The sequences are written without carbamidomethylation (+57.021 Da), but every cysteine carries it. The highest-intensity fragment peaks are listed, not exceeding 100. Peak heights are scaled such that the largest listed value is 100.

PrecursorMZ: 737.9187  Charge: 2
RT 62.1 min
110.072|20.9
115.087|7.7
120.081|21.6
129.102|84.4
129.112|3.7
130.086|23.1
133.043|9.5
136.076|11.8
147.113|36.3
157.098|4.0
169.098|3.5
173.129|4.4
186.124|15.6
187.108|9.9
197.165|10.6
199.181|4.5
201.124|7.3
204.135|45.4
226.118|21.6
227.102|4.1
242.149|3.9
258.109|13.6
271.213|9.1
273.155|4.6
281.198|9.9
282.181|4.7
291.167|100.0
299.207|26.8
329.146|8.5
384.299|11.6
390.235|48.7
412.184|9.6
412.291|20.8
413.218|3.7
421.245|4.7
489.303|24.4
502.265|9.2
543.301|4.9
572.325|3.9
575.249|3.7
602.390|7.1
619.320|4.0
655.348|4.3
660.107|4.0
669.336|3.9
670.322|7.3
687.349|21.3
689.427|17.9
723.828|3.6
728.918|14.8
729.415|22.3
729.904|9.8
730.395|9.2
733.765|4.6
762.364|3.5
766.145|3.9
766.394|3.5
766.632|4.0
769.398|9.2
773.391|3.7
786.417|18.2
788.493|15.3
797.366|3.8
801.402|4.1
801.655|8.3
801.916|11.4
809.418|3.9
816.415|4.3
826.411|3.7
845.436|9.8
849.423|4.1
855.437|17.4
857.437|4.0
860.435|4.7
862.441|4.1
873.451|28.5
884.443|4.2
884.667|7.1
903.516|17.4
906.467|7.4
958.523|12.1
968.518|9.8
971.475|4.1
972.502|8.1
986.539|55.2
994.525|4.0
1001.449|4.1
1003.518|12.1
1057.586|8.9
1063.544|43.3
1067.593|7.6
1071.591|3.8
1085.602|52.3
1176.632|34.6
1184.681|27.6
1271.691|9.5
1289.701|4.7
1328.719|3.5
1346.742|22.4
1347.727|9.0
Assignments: 129.102 -> y1-H2O | 130.086 -> y1-NH3 | 133.043 -> immonium C(cam) | 147.113 -> y1 | 169.098 -> b2-NH3 | 173.129 -> internal SI-CO | 186.124 -> b2 | 187.108 -> y2-NH3 | 201.124 -> internal SI | 204.135 -> y2 | 271.213 -> a3 | 273.155 -> y3-H2O | 281.198 -> b3-H2O | 282.181 -> b3-NH3 | 291.167 -> y3 | 299.207 -> b3 | 384.299 -> a4 | 390.235 -> y4 | 412.291 -> b4 | 489.303 -> y5 | 543.301 -> b10++ | 572.325 -> b5 | 602.390 -> y6 | 669.336 -> b6-H2O | 670.322 -> b6-NH3 | 687.349 -> b6 | 689.427 -> y7 | 728.918 -> p-H2O++ | 729.415 -> p-NH3++ | 769.398 -> b7-NH3 | 786.417 -> b7 | 788.493 -> y8 | 855.437 -> b8-H2O | 873.451 -> b8 | 903.516 -> y9 | 968.518 -> b9-H2O | 986.539 -> b9 | 1063.544 -> y10 | 1067.593 -> b10-H2O | 1085.602 -> b10 | 1176.632 -> y11 | 1184.681 -> b11 | 1271.691 -> b12 | 1289.701 -> y12 | 1328.719 -> b13 | 1346.742 -> y13
Possible peptides:
#1 KGILCDVSIVVSGK, 99%
Modified residues: only the fixed ones | Chemical formula: C64H115N17O20S | Precursor error: +0.2 ppm | Protein match: Zinc finger and BTB domain-containing protein 10 (ZBTB10, Q96DT7) | Residues: 360-373 | Species: Homo sapiens

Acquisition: Origin (species): Homo sapiens. Recorded for this sample: strain: U2OS; treatment: hydroxyurea; time: 24 h; extract: His10-SUMO-2 conjugate purification (denaturing). Protease for the digest: trypsin. Note that fragmentation was by HCD.